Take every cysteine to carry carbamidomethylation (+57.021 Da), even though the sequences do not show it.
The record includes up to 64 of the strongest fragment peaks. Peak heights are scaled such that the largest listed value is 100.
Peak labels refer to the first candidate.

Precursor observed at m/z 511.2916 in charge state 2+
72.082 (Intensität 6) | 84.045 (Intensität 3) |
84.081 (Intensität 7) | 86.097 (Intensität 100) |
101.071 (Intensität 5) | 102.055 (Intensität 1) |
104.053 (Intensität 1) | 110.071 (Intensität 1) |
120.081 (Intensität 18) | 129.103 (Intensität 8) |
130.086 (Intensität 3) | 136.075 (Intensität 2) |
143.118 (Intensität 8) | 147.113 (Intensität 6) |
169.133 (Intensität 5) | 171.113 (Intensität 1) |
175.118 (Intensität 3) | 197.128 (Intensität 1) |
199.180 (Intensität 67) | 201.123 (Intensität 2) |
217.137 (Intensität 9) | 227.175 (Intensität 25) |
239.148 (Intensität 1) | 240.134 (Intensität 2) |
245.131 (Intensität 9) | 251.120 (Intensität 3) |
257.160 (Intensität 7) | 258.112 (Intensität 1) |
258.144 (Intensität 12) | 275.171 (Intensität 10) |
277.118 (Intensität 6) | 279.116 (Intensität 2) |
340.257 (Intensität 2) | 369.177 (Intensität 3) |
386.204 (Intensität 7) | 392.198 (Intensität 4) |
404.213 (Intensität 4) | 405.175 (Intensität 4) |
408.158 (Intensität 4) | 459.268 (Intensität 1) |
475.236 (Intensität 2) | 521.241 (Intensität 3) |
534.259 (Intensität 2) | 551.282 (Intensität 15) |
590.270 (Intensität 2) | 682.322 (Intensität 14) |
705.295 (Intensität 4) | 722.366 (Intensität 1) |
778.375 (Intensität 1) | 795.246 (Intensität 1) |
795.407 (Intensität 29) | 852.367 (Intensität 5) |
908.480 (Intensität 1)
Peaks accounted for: 147.113 y1; 275.171 y2; 404.213 y3; 551.282 y4; 682.322 y5; 795.407 y6; 227.175 b2; 340.257 b3; 129.103 y1-H2O; 130.086 y1-NH3; 257.160 y2-H2O; 258.144 y2-NH3; 386.204 y3-H2O; 534.259 y4-NH3; 778.375 y6-NH3; 199.180 a2; 217.137 internal LM-CO; 245.131 internal LM; 251.120 internal MF-CO; 277.118 internal FE; 279.116 internal MF; 392.198 internal LMF; 405.175 internal FEQ; 408.158 internal MFE; 521.241 internal LMFE; 84.045 imm(E-H2O); 84.081 imm(K-NH3); 86.097 imm(L/I); 101.071 imm(Q); 102.055 imm(E); 104.053 imm(M); 120.081 imm(F)
Top hit: LILMFEQK
Match confidence: 99%
Modifications: none
Theoretical neutral mass: 1020.5678 Da
Mass error: +0.8 ppm
Source protein: EF-hand domain-containing protein (DPMN_051188, A0A9D4CHF6)
Species: Dreissena polymorpha
Order taken from the database: none

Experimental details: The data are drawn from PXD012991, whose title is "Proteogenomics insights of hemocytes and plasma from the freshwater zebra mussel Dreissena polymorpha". Taxonomy: Dreissena polymorpha. The enzyme used for digestion was trypsin. Instrument used: Q Exactive.